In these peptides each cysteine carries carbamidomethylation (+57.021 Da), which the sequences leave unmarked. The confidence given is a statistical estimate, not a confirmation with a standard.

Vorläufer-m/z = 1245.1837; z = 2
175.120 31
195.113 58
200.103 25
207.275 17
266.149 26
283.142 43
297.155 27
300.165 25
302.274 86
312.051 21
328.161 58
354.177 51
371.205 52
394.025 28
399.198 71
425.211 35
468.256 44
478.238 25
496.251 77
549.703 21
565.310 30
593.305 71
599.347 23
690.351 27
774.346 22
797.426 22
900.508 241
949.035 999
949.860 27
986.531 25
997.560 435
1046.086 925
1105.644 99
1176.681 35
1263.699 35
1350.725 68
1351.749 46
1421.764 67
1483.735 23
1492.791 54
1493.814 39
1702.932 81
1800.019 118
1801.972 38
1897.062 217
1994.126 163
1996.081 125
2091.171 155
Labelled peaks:
175.120,y(1) +R
1105.644,y(9)
1176.681,y(10) +A
1800.019,y(17)
900.508,y(17)^2+
1897.062,y(18) +P
949.035,y(18)^2+
1994.126,y(19) +P
2091.171,y(20) +P
1046.086,y(20)^2+
200.103,b(3) +AAG
328.161,b(5) +AG
399.198,b(6) +A
496.251,b(7) +P
593.305,b(8) +P
690.351,b(9) +P
478.238,b(7)-H2O
300.165,a(5)
371.205,a(6)
468.256,a(7)
565.310,a(8)
195.113,int. PP
266.149,int. APP
297.155,int. AGAP
Top hit: AAGAGAPPPPPLAASSAPLTYVMLLR (confidence 0.98)
Modified residues: none | Molecular formula: C114H185N29O31S | Monoisotopic mass: 2488.3512 Da | Error: +0.7 ppm | Intensity explained: 72% | Bond coverage: 9 of 25 | Taxon: Ectocarpus siliculosus | Neutral mass: 2488.353 Da | Order taken from the database: A1-G3, A4-G5, P10-S16, P18-L25

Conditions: This sample is of Ectocarpus siliculosus origin. Experimental condition: strain: Ec32; material: histones from isolated nuclei; extract: acid-extracted histones, SDS-PAGE gel band, protease digest. Digested with trypsin. Acquired on Q Exactive HF-X with HCD.